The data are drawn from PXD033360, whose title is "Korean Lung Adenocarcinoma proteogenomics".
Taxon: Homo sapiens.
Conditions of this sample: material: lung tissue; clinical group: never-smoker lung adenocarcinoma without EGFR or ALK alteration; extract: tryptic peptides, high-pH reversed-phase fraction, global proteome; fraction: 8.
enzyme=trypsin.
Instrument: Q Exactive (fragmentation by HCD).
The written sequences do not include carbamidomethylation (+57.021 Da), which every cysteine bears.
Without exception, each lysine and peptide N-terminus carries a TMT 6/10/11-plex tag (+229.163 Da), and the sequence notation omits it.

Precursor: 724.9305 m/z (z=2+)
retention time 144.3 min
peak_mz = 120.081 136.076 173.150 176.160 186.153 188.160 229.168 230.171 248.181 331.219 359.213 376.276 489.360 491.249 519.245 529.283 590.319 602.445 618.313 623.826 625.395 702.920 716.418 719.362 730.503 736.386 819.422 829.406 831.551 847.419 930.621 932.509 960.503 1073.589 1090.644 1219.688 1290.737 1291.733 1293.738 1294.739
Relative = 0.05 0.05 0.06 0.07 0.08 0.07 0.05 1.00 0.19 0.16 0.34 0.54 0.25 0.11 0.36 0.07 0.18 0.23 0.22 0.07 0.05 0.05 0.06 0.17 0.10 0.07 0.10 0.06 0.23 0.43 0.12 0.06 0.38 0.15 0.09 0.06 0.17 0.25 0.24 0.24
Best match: CELSQLLK
Certainty: probable, 95%
Elemental formula: C58[13C]8H115N13[15N]2O18S; Bonds covered: 5 of 7; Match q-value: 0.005; Protein's organism: Homo sapiens; Measured neutral mass: 1447.846 Da; Order not shown by the fragments: C1-E2, L3-S4
Fragment annotation: y1 (376.276) | y2 (489.360) | y3 (602.445) | y4 (730.503) | y6 (930.621) | b2 (519.245) | b4 (719.362) | b5 (847.419) | b6 (960.503) | b7 (1073.589) | b5-H2O (829.406) | a2 (491.249) | a5 (819.422) | a6 (932.509) | precursor-NH3++ (716.418) | intact tag (230.171)